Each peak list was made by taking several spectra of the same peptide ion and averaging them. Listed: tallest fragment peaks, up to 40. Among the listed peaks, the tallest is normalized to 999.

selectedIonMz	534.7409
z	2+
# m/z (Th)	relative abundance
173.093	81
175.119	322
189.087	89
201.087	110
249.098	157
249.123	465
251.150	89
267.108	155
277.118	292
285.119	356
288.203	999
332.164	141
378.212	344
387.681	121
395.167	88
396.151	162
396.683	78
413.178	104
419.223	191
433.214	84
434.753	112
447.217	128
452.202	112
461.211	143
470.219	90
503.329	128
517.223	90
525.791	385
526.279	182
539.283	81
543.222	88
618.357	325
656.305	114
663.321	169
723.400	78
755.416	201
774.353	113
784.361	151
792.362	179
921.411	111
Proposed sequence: FEEHLQHE (confidence 99%)
PTMs: none
Monoisotopic mass: 1067.4672 Da
Bonds covered: 6 of 7
Protein: Universal stress protein UP12 (uspG, P39177)
Position in protein: 58-65
Annotation: a(2)+ = 249.123; internal HL = 251.150; y(2)-H2O+ = 267.108; b(2)+ = 277.118; y(2)+ = 285.119; y(5)++ = 332.164; y(6)-H2O++ = 387.681; y(3)-H2O+ = 395.167; y(3)-NH3+ = 396.151; y(6)++ = 396.683; y(3)+ = 413.178; b(7)++ = 461.211; b(4)+ = 543.222; b(5)+ = 656.305; y(5)+ = 663.321; y(6)-H2O+ = 774.353; b(6)+ = 784.361; y(6)+ = 792.362

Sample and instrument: In terms of species, the sample is from Escherichia coli. Acquired with HCD fragmentation.